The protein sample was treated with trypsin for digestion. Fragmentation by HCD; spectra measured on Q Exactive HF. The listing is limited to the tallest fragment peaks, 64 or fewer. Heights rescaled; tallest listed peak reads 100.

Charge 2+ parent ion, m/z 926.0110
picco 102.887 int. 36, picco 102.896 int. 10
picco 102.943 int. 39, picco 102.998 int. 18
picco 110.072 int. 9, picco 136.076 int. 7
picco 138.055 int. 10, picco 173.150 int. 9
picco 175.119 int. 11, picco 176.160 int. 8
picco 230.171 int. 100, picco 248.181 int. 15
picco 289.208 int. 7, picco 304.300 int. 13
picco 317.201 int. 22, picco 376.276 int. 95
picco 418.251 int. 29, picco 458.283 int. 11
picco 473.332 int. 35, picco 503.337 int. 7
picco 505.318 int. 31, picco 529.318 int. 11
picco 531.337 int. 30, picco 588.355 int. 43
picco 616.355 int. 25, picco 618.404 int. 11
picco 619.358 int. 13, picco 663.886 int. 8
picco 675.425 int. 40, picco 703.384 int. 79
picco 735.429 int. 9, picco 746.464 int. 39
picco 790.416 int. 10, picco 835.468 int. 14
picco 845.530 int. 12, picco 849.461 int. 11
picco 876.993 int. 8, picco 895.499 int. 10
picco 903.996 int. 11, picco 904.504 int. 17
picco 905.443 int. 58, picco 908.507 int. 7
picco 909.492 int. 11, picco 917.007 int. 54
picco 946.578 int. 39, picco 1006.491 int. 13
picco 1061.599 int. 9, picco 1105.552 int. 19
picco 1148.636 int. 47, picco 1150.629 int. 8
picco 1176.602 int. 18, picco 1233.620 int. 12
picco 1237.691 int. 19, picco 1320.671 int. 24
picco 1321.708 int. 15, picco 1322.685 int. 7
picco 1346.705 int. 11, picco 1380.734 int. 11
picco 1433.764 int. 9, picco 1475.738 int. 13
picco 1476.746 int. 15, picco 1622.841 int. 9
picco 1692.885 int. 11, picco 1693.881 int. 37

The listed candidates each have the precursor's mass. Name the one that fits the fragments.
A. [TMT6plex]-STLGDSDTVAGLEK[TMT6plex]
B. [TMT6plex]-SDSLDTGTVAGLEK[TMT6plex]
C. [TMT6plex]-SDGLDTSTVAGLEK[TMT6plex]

Selected: A, [TMT6plex]-STLGDSDTVAGLEK[TMT6plex]. Matched b and y ions by option: 24 for A, 15 for B and 15 for C.

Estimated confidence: almost certain, 99%
Assigned peaks: {"tag ion": 230.171, "a1": 289.208, "b1": 317.201, "y1": 376.276, "b2": 418.251, "a3": 503.337, "y2": 505.318, "b3": 531.337, "b4": 588.355, "y3": 618.404, "y4": 675.425, "b5": 703.384, "y5": 746.464, "b6": 790.416, "y6": 845.530, "b7": 905.443, "precursor-H2O++": 917.007, "y7": 946.578, "b8": 1006.491, "y8": 1061.599, "b9": 1105.552, "y9": 1148.636, "b10": 1176.602, "b11": 1233.620, "y11": 1320.671, "b12": 1346.705, "y12": 1433.764, "b13": 1475.738, "b13 isotope": 1476.746}